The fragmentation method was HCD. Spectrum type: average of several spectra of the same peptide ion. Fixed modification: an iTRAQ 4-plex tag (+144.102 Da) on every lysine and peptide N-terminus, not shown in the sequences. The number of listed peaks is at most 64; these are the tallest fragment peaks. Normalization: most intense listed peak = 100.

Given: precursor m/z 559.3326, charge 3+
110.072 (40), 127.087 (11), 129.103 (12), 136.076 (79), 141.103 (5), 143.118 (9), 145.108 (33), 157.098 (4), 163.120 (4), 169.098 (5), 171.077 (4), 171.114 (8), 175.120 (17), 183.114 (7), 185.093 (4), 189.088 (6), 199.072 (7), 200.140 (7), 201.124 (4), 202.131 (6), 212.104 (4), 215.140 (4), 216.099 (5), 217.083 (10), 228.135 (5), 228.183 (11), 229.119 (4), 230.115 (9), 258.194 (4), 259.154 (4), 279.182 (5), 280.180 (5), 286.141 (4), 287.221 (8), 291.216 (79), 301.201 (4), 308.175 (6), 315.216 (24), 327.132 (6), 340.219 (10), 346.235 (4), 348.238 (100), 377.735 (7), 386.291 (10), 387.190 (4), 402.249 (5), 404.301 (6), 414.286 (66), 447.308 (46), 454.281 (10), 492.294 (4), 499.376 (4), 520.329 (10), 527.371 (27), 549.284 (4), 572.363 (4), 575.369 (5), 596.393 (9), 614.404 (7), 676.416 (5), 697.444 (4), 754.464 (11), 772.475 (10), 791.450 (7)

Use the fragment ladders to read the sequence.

A precursor at m/z 559.3326 with charge 3+ means a neutral mass of 1674.976 Da.

y fragments, read from the C-terminus, starting with one water and one proton (19.018):
y1 291.216: +272.198 = K(+144.10)
y2 348.238: +57.022 = G
y3 447.308: +99.070 = V
y4 575.369: +128.061 = Q
y5 676.416: +101.047 = T
y6 791.450: +115.034 = D
From the last y ion up to MH+: 884.53 = a gap that this step does not resolve

From a start of one proton (1.007), the b ions read from the N-terminal end:
b1 202.131: +201.124 = G with the terminal +144.10
b2 315.216: +113.085 = L/I
b3 414.286: +99.070 = V
b4 527.371: +113.085 = L/I
b5 614.404: +87.033 = S
b7 772.475: +158.071 = a gap that could be A + S, or G + T

Given the precursor mass, the b ion at 772.475 and the y ion at 791.450 break bonds that are 113.07 apart: L/I

Reading, N- to C-terminus: GLVLS(158.071 Da)LDTQVGK (unresolved stretches are given as masses). I and L are not distinguished.

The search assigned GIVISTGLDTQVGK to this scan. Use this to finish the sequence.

Gap 158.071 -> TG (158.069)
Peptide mass: 1674.976 Da (calculated).

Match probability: 99%
Annotated peaks: 348.238 -> y2; 291.216 -> y1; 414.286 -> b3; 447.308 -> y3; 145.108 -> tag ion; 527.371 -> b4; 315.216 -> b2; 129.103 -> int VG-CO; 754.464 -> b7-H2O; 386.291 -> a3; 217.083 -> int DT; 772.475 -> b7; 596.393 -> b5-H2O; 230.115 -> int TQ; 143.118 -> int GL-CO; 287.221 -> a2; 171.114 -> int GL; 183.114 -> int IS-H2O; 614.404 -> b5; 791.450 -> y6; 199.072 -> int DT-H2O; 200.140 -> int QV-CO; 189.088 -> int ST; 202.131 -> b1; 575.369 -> y4; 676.416 -> y5; 228.135 -> int QV; 492.294 -> y13^3+; 387.190 -> int TGLD; 286.141 -> int GLD; 697.444 -> b6-H2O; 212.104 -> int TQ-H2O; 229.119 -> int LD; 171.077 -> int ST-H2O; 499.376 -> a4; 201.124 -> int IS; 157.098 -> int VG